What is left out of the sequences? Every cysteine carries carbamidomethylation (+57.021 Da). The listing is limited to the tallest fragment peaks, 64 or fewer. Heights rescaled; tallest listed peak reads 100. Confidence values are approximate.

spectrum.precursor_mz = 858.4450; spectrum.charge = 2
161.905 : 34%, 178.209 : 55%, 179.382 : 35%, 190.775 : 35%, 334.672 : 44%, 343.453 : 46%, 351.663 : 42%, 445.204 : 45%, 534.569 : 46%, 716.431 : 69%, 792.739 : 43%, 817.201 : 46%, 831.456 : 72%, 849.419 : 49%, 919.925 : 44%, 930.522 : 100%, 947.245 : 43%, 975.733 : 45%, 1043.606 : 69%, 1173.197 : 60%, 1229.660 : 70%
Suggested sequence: ATADGAGELVDTDLVLR
Probability: 90%
Modifications: none; Elemental formula: C72H122N20O28; Intensity explained: 35%; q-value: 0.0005; Source protein: Saccharopine dehydrogenase (MSMEG_4632, A0R157); Protein positions: 156-172; Observed mass: 1714.875 Da; Order taken from the database: A1-A6, G7-E8, T12-R17
Explained peaks:
161.905 : 34% <unassigned>, 178.209 : 55% <unassigned>, 179.382 : 35% <unassigned>, 190.775 : 35% <unassigned>, 334.672 : 44% <unassigned>, 343.453 : 46% <unassigned>, 351.663 : 42% <unassigned>, 445.204 : 45% <unassigned>, 534.569 : 46% <unassigned>, 716.431 : 69% <y6>, 792.739 : 43% <unassigned>, 817.201 : 46% <unassigned>, 831.456 : 72% <y7>, 849.419 : 49% <unassigned>, 919.925 : 44% <unassigned>, 930.522 : 100% <y8>, 947.245 : 43% <unassigned>, 975.733 : 45% <unassigned>, 1043.606 : 69% <y9>, 1173.197 : 60% <unassigned>, 1229.660 : 70% <y11>

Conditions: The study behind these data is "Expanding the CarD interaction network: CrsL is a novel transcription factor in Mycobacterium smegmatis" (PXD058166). Derived from Mycolicibacterium smegmatis. FLAG pull-downs were used to find interaction partners of the essential transcription factor CarD and of ApeB in Mycobacterium smegmatis. Eluates from CarD-FLAG, ApeB-FLAG and untagged wild-type strains were analysed at exponential and stationary growth phase, one run each. Sample details: material: cells; genotype: CarD-FLAG; treatment: anhydrotetracycline induction; dose: 1 ng/mL anhydrotetracycline; time: stationary phase (24 h); medium: Middlebrook 7H9 with 0.2% glycerol and 0.05% Tween 80; extract: anti-FLAG immunoprecipitation eluate. Proteins were subjected to digestion with trypsin. Peptides were fragmented with HCD and the spectra were recorded on Orbitrap Fusion Lumos.